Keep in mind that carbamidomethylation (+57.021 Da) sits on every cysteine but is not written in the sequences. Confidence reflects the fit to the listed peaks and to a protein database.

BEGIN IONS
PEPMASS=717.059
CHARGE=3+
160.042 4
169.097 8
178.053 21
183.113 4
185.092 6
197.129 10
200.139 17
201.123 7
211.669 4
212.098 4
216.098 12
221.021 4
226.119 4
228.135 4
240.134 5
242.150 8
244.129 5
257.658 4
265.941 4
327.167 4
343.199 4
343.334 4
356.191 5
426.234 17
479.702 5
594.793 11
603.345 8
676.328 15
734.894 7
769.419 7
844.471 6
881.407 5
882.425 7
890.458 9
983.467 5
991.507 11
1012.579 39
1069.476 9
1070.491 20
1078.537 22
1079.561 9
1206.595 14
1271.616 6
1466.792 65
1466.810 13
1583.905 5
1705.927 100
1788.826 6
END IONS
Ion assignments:
y6	603.345
y10	1012.579
y14	1466.792
y15^2+	769.419
y17	1705.927
b3	242.150
b4	343.199
y2-H2O	200.139
y2-NH3	201.123
b5-H2O	426.234
internal-PA	169.097
internal-PQ	226.119
internal-PAA	240.134
internal-DK	244.129
internal-QTP	327.167
Possible identities: {"AAVTTPAAPQQTPAQLAADKAK": 0.90}
Modified residues: none; Molecular formula: C93H157N27O31; Monoisotopic mass: 2148.1539 Da; Source protein: Protein involved in gliding motility SprD (SAMN05444388_108159, A0A1M5RII7); Protein positions: 511-532; Neutral mass: 2148.155 Da; Order taken from the database: A1-V3, P6-A7, P9-T12, P13-L16, A17-K22

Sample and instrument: Origin (species): Flavobacterium johnsoniae. Sample details: strain: CJ1827 (streptomycin-resistant derivative of ATCC 17061); material: cell lysate; medium: Casitone Yeast Extract (CYE); extract: anti-GFP co-immunoprecipitation after DSSO cross-linking. Proteolytic enzyme: trypsin. Source instrument: Q Exactive Plus. Processing: isotope clusters collapsed and converted to charge 1; other peaks left as measured.